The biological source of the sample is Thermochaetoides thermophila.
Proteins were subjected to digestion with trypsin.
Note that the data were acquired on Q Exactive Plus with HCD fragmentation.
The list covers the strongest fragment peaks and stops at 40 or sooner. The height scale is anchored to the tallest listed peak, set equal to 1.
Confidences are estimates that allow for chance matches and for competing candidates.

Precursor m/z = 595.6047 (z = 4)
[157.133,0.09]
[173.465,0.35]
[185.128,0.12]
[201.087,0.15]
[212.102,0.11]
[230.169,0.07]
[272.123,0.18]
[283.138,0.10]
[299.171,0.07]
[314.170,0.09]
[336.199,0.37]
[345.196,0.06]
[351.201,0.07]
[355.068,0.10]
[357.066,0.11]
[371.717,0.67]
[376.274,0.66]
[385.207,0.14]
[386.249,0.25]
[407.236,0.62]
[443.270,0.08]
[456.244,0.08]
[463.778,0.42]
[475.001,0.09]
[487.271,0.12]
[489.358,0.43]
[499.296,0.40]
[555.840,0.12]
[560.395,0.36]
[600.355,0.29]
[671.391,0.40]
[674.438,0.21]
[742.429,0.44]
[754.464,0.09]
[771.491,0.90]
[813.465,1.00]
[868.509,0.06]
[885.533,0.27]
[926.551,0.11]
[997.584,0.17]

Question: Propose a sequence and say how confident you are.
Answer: [TMT6plex]-N[Deamidated]AAIAAALAIAEAINPNAIK[TMT6plex], confident

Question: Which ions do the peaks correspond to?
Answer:
376.27,y1 +K[TMT6plex]
489.36,y2 +I
560.40,y3 +A
674.44,y4 +N
771.49,y5 +P
386.25,y5^2
885.53,y6 +N
443.27,y6^2
345.20,b1 +[TMT6plex]-N[Deamidated]
487.27,b3 +AA
600.36,b4 +I
671.39,b5 +A
742.43,b6 +A
813.47,b7 +A
926.55,b8 +L
997.58,b9 +A
754.46,y5-NH3
868.51,y6-NH3
157.13,internal AI-CO
185.13,internal AI
201.09,internal AE
212.10,internal NP
272.12,internal AEA
283.14,internal PNA
299.17,internal AIN
314.17,internal IAE
385.21,internal AIAE
230.17,whole tag